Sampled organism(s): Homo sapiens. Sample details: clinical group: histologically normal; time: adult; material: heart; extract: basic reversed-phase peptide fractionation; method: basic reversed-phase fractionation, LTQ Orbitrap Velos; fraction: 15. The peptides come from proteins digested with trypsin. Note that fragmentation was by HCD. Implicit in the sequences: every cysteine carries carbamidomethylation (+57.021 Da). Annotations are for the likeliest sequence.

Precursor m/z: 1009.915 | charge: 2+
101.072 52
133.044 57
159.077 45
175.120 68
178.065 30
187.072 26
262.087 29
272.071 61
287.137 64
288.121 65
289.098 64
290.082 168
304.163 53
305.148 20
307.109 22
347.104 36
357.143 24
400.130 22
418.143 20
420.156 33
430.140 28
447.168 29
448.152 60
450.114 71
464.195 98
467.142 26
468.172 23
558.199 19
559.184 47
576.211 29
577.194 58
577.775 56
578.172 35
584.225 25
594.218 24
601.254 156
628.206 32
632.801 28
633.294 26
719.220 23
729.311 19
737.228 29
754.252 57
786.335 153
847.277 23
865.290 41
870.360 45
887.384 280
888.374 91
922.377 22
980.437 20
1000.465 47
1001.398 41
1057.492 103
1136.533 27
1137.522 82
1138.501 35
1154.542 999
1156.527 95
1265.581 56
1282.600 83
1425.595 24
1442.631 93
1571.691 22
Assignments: y10 at 1154.54; y7 at 887.38; internal-Q[+0.9840]C at 290.08; y4 at 601.25; y6 at 786.34; y9 at 1057.49; y3 at 464.20; y12 at 1442.63; y11 at 1282.60; y10-NH3 at 1137.52; internal-CEC at 450.11; y1 at 175.12; b3 at 288.12; internal-CQ at 289.10; y2-NH3 at 287.14; b4 at 448.15; b5 at 577.19; C(cam) immonium at 133.04; y10++ at 577.78; y11-NH3 at 1265.58; y2 at 304.16; Q immonium at 101.07; y8 at 1000.47; b5-H2O at 559.18; b2 at 159.08; y7-NH3 at 870.36; precursor-NH3++ at 1001.40; b7 at 865.29; internal-GQ[+0.9840]C at 347.10; internal-CECQ at 578.17; a4 at 420.16; y3-NH3 at 447.17; internal-Q[+0.9840]C-CO at 262.09; b6 at 737.23; y11-H2O++ at 632.80; b4-H2O at 430.14; y10-H2O at 1136.53; y11-NH3++ at 633.29; internal-GQ[+0.9840] at 187.07; y4-NH3 at 584.23; y12-NH3 at 1425.60; b6-H2O at 719.22; b7-H2O at 847.28; internal-ECQ-H2O at 400.13; internal-ECQ at 418.14; y5 at 729.31
Top hit: TGQ[+0.9840]CECQPGITGQHCER, confident, 99%
Mods: deamidation on Q3
Elemental formula: C77H123N27O31S3
Monoisotopic mass: 2017.8040 Da
Share of listed intensity explained: 85%
Bond coverage: 15 of 16
From protein: Laminin subunit gamma-1 (LAMC1, P11047)
Protein positions: 951-967
Protein's organism: Homo sapiens
Observed mass: 2017.815 Da